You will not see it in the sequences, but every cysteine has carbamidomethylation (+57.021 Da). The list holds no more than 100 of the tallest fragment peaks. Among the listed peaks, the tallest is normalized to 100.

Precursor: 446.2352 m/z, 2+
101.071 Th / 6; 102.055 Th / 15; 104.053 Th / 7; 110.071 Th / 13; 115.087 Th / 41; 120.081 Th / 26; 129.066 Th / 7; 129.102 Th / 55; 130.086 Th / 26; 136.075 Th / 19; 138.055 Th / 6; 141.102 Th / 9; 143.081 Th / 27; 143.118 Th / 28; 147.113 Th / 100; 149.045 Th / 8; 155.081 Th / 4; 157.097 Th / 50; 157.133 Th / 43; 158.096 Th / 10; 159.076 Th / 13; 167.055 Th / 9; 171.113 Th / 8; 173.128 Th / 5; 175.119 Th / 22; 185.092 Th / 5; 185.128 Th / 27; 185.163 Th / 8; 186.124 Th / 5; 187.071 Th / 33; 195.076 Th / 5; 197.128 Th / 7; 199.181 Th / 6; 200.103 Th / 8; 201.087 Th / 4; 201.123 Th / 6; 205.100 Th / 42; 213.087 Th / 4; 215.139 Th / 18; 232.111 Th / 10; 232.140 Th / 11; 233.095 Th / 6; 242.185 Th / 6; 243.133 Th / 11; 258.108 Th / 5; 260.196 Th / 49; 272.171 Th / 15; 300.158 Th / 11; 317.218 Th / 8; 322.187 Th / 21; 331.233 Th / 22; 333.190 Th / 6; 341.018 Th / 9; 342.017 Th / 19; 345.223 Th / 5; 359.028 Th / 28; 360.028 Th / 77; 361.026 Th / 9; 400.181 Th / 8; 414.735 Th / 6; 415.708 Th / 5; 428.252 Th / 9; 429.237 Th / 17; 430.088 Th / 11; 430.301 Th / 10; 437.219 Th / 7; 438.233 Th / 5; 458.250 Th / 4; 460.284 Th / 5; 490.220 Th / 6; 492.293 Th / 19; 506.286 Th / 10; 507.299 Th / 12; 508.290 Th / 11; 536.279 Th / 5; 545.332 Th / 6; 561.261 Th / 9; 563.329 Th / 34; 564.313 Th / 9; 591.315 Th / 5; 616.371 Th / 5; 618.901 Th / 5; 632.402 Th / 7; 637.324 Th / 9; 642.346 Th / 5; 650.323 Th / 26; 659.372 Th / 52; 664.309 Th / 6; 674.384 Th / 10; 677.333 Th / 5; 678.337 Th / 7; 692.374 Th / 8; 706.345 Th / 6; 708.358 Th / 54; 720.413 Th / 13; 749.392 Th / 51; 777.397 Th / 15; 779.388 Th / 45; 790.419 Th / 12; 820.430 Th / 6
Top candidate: AAGEAGLFR
Match confidence: fairly high, 95%
Mods: none; Formula: C39H62N12O12; Calculated monoisotopic mass: 890.4610 Da; Cleavages seen: 7 of 8
Interpreted peaks: E immonium = 102.06, a2 = 115.09, F immonium = 120.08, b2 = 143.08, y1 = 175.12, b3 = 200.10, y2 = 322.19, b5 = 400.18, y4 = 492.29, y5 = 563.33, y6 = 692.37, y7 = 749.39, y8 = 820.43
Apparently also in the isolation window: TMNDLGIK, charge 2, m/z 446.23; its peaks: y1 = 147.11, b2 = 233.10, y2 = 260.20, y3 = 317.22, y4 = 430.30, y5 = 545.33, y6 = 659.37

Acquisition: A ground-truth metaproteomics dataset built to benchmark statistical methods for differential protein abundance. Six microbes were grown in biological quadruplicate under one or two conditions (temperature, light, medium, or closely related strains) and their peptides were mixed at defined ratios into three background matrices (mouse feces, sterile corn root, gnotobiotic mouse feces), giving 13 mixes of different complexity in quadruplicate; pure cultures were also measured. Proteolytic enzyme: trypsin. Which instrument and fragmentation? Orbitrap Exploris 480 and HCD.